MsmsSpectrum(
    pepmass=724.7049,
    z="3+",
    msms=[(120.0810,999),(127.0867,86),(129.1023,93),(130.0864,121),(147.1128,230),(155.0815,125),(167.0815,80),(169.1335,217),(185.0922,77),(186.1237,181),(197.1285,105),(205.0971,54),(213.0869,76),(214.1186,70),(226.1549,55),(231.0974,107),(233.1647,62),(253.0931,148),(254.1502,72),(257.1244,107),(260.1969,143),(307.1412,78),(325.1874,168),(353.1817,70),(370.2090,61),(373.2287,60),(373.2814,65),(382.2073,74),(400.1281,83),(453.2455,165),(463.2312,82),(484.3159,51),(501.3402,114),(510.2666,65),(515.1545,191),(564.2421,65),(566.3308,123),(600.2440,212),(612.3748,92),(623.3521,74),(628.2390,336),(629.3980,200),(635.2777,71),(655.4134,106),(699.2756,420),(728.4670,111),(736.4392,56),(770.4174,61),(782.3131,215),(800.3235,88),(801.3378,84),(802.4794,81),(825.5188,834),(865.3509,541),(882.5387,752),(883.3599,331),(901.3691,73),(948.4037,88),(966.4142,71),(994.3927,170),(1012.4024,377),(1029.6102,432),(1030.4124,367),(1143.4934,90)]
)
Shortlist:
#1 DHM[Oxidation]DIATTEIFGPVQQILK	high
Modified residues: oxidation on M3
Chemical formula: C96H154N24O31S
Monoisotopic mass: 2171.0933 Da
Precursor mass error: -0.2 ppm
Bond coverage: 17 of 18
Protein match: Aldehyde dehydrogenase, mitochondrial (LOC118273932, A0A2H1VQY3)
Location: 400-418
Taxon: Spodoptera frugiperda
Observed mass: 2171.093 Da
Marked peaks: {"120.0810": "imm(F)", "127.0867": "internal GP-CO", "129.1023": "y1-H2O+", "130.0864": "y1-NH3+", "147.1128": "y1+", "155.0815": "internal GP", "169.1335": "internal PV-CO", "197.1285": "internal PV", "205.0971": "internal FG", "213.0869": "internal TE-H2O", "231.0974": "internal TE", "253.0931": "b2+", "254.1502": "internal GPV", "257.1244": "internal QQ", "260.1969": "y2+", "325.1874": "internal PVQ", "370.2090": "internal QQI", "373.2814": "y3+", "382.2073": "internal GPVQ", "400.1281": "b3+", "453.2455": "internal PVQQ", "484.3159": "y4-NH3+", "501.3402": "y4+", "515.1545": "b4+", "564.2421": "b5-CH4SO+", "566.3308": "internal PVQQI", "600.2440": "a5+", "612.3748": "y5-NH3+", "628.2390": "b5+", "629.3980": "y5+", "635.2777": "b6-CH4SO+", "699.2756": "b6+", "728.4670": "y6+", "782.3131": "b7-H2O+", "800.3235": "b7+", "825.5188": "y7+", "882.5387": "y8+", "883.3599": "b8-H2O+", "901.3691": "b8+", "966.4142": "b9-CH4SO+", "1012.4024": "b9-H2O+", "1029.6102": "y9+", "1030.4124": "b9+", "1143.4934": "b10+"}

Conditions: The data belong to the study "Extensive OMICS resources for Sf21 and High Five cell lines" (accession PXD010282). Species listed for the study: Spodoptera frugiperda and Trichoplusia ni. Sample conditions: strain: Sf21; material: cells; extract: tryptic peptides, high pH reversed-phase prefractionated; method: MaxQuant Andromeda peak list, HCD FTMS. The proteins were cleaved with trypsin. Charge deconvolution was applied to those fragments whose charge was readable.